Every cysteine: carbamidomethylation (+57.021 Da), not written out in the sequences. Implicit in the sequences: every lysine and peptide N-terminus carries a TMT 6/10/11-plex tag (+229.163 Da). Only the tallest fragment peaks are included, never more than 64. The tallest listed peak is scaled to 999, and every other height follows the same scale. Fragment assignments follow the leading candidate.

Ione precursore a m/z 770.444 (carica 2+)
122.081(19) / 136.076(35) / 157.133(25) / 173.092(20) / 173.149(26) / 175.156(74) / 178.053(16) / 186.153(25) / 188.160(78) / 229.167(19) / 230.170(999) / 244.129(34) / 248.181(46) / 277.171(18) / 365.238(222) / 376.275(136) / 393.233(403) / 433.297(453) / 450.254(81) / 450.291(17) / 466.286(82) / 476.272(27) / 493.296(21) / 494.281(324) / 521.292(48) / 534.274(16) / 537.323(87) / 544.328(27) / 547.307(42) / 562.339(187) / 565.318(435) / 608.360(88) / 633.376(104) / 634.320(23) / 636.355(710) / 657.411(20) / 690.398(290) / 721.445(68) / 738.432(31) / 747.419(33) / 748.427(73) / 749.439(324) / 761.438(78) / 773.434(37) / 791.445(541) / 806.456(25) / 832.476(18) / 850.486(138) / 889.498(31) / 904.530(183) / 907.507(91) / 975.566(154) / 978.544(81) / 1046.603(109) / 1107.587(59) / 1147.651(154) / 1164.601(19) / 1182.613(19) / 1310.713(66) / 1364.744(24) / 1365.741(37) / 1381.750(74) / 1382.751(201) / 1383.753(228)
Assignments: 136.076 (Y immonium); 173.092 (internal TA); 230.170 (whole tag); 244.129 (internal TAA); 365.238 (a1); 376.275 (y1); 393.233 (b1); 433.297 (y2); 466.286 (a2); 476.272 (b2-H2O); 494.281 (b2); 537.323 (a3); 544.328 (y3-H2O); 547.307 (b3-H2O); 562.339 (y3); 565.318 (b3); 608.360 (a4); 633.376 (y4); 636.355 (b4); 690.398 (y5); 721.445 (a5); 749.439 (b5); 761.438 (parent-H2O 2+); 773.434 (y6-H2O); 791.445 (y6); 832.476 (b6-H2O); 850.486 (b6); 889.498 (b7-H2O); 904.530 (y7); 907.507 (b7); 975.566 (y8); 978.544 (b8); 1046.603 (y9); 1107.587 (b9); 1147.651 (y10); 1164.601 (b10)
Best hit: YTAAITGAEGK [0.99]
Modifications: only the fixed ones
Monoisotopic mass: 1538.8710 Da
Order not fixed by the main ion series: none

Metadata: Proteolysis was carried out with trypsin.